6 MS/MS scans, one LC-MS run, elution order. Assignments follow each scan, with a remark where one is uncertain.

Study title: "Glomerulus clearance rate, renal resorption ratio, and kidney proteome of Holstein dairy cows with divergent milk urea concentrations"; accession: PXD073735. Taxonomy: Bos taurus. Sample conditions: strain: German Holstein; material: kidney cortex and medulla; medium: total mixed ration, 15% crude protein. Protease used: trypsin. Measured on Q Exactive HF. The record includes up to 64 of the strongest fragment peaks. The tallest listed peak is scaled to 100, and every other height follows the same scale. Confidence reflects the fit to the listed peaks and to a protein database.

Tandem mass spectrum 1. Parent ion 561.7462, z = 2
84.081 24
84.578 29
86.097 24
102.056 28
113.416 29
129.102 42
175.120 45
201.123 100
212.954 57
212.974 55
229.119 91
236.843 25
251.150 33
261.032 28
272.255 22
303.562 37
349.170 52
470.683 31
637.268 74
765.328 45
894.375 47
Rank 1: VEEQGNQM[+31.9898]R 0.85
Precursor mass error: +0.6 ppm
Matched intensity: 47%
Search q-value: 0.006
Order taken from the database: V1-E2, G5-M8
Fragment annotation: a2 = 201.123, b2 = 229.119, y5 = 637.268, y7 = 894.375, y6 = 765.328, y1 = 175.120, imm E = 102.056

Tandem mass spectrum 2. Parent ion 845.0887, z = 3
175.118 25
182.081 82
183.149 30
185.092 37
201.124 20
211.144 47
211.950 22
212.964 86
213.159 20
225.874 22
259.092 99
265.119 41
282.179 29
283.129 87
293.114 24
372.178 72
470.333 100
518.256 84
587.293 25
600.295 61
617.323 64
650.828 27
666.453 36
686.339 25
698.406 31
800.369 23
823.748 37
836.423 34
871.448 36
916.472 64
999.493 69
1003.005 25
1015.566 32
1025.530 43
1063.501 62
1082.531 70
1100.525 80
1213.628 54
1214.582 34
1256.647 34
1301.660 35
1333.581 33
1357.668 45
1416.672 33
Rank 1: RPW[+31.9898]IIGDETISGLM[+15.9949]ADIVGANEK 0.35
Fragment annotation: y5 = 518.256, b9 = 1100.525, b9-18 = 1082.531, b8 = 999.493, y6 = 617.323, y9 = 916.472, y10 = 1063.501, y6-17 = 600.295, b10 = 1213.628, b12 = 1357.668, y13-64 = 1256.647, b5 = 698.406, b11^2+ = 650.828

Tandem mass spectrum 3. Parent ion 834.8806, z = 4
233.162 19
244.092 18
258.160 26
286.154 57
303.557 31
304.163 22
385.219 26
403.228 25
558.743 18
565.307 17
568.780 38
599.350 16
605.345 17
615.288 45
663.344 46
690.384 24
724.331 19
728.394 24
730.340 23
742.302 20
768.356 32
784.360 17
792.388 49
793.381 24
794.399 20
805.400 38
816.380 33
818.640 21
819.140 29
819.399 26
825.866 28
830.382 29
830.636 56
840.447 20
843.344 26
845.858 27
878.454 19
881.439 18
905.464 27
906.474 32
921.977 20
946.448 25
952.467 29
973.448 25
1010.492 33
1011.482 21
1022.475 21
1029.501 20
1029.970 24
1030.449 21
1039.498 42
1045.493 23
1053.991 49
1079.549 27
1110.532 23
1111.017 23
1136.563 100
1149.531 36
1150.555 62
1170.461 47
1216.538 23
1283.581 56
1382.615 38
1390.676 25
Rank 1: GMHEMGVTPDQETYVNYVFPSFDSIESVR with an M+2 precursor 0.70 or GMHEMGVTPDQETYVN[+0.9840]YVFPSFDSIESVR with an M+1 precursor 0.15
From protein: Leucine-rich PPR motif-containing protein, mitochondrial (LRPPRC, A0AAA9SR44)
Position in protein: 465-493
Fragment annotation (first sequence): y9 = 1039.498, y7 = 805.400, y10^2+ = 568.780, y8 = 952.467, b8 = 843.344, y9-17 = 1022.475, b7 = 742.302

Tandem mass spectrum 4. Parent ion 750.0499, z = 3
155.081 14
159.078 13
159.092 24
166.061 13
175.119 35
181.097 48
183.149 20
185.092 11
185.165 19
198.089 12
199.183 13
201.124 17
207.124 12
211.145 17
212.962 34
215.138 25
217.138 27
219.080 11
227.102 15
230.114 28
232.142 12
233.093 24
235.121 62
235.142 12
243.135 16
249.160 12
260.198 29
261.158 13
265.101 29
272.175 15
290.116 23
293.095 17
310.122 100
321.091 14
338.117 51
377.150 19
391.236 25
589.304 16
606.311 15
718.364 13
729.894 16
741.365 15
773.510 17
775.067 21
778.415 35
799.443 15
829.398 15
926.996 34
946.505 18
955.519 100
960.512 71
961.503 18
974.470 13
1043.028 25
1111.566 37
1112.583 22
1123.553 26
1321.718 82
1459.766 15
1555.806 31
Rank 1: YC[+71.0371]GPSLPHPITSFSNALMLK with an M+1 precursor 0.90
Matched intensity: 36%
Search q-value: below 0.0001
From protein: Cubilin (CUBN, F1MKV7)
Position in protein: 1693-1712
Order taken from the database: Y1-C2, P4-L6, P9-I10, T11-L17, L19-K20
Fragment annotation: y18^2+ = 955.519, a2 = 310.122, y12 = 1321.718, b2 = 338.117, y10 = 1111.566, y14^2+ = 778.415, y17^2+ = 926.996, y14 = 1555.806, y2 = 260.198, y3 = 391.236, y18-18^2+ = 946.505, y13^2+ = 729.894

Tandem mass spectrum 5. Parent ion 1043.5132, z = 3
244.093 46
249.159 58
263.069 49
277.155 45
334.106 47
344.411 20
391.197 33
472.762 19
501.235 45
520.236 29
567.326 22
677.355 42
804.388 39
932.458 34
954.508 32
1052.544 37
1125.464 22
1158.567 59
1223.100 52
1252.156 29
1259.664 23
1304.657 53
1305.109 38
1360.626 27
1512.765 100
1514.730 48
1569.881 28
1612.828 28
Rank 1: YLNEYGAPDAGGLGHVPLGWSYWYALEK with an M+2 precursor 0.60
Fragment annotation: y12 = 1512.765, y21^2+ = 1158.567, a2 = 249.159, int. DAG = 244.093, b2 = 277.155, y19^2+ = 1052.544, b19-18^2+ = 932.458, b3 = 391.197, b4 = 520.236, b14-18 = 1360.626

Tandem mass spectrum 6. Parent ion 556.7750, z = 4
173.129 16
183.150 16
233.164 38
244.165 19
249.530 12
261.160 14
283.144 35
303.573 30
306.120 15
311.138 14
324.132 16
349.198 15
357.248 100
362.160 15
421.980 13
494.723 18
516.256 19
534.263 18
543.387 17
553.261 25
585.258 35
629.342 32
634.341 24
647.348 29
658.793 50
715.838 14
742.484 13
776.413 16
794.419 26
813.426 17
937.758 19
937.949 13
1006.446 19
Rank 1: EGHPILFLFYEDM[+15.9949]KENPK with an M+1 precursor 0.90
Matched intensity: 57%
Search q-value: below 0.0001
From protein: Sulfotransferase 1B1 (SULT1B1, Q3T0Y3)
Position in protein: 185-202
Order taken from the database: E1-H3, P4-I5, E11-N16, P17-K18
Fragment annotation: y10^2+ = 658.793, int. LF-28 = 233.164, y9^2+ = 585.258, int. FY-28 = 283.144, b6-18 = 629.342, b6 = 647.348, b7 = 794.419, y9-64^2+ = 553.261, b5-18 = 516.256, y8 = 1006.446, y2 = 244.165, y8-18^2+ = 494.723, b5 = 534.263, b3 = 324.132, b7-18 = 776.413, b3-18 = 306.120, int. LF = 261.160, int. FY = 311.138